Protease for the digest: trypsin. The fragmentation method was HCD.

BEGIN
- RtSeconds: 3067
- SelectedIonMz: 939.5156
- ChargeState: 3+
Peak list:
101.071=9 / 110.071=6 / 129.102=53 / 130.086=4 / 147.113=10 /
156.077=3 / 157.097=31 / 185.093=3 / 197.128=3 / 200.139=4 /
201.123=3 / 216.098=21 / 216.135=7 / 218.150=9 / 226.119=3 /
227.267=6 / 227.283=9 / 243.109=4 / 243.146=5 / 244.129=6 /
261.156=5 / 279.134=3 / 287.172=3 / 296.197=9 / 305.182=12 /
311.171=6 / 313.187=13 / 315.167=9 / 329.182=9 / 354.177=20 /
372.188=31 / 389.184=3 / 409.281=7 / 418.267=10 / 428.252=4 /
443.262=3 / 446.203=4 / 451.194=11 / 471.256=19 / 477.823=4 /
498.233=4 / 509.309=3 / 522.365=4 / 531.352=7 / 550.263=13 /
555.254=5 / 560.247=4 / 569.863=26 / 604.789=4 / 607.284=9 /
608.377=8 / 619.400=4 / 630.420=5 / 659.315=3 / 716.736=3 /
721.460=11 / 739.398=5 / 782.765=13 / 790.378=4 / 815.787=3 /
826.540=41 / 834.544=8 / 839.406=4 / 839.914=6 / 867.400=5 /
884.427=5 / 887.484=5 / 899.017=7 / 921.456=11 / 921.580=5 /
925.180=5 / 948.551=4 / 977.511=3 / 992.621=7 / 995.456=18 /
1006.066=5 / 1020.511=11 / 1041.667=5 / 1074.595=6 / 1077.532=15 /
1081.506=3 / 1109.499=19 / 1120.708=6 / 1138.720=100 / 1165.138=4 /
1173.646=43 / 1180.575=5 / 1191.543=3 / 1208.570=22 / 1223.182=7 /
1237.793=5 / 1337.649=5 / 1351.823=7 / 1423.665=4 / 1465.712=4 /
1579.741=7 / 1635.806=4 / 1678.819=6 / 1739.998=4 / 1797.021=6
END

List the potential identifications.
(carb)-ISQVPTHDVGPYQNVPSKPVVILSAK, 85%

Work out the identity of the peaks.
imm. Q	101.07
imm. H	110.07
a1+	129.10
y1-NH3+	130.09
y1+	147.11
b1+	157.10
PS internal	185.09
VP internal	197.13
y2-H2O+	200.14
y2-NH3+	201.12
SQ internal	216.10
a2+	216.14
y2+	218.15
b2-H2O+	226.12
QN internal	243.11
b2+	244.13
y3-H2O+	287.17
PVV internal	296.20
y3+	305.18
NVP internal	311.17
PSK internal	313.19
SQV internal	315.17
b3-H2O+	354.18
b3+	372.19
PYQ internal	389.18
PVVI internal	409.28
y4+	418.27
a4+	443.26
GPYQ internal	446.20
PTHD internal	451.19
b4+	471.26
y9++	477.82
PSKPV internal	509.31
PVVIL internal	522.37
y5+	531.35
PTHDV internal	550.26
y11++	569.86
PTHDVG internal	607.28
PSKPVV internal	608.38
y12++	619.40
y6+	630.42
b14++	790.38
y23+++	815.79
y8+	826.54
b15++	839.91
y25+++	887.48
y17++	899.02
y18++	948.55
y19++	1006.07
b9+	1020.51
y10+	1041.67
y20++	1074.60
b10+	1077.53
y11-H2O+	1120.71
y11+	1138.72
y22-NH3++	1165.14
y22++	1173.65
y23++	1223.18
y12+	1237.79
b12+	1337.65
y13+	1351.82
b13+	1465.71
b14+	1579.74
b15+	1678.82
y16+	1740.00
y17+	1797.02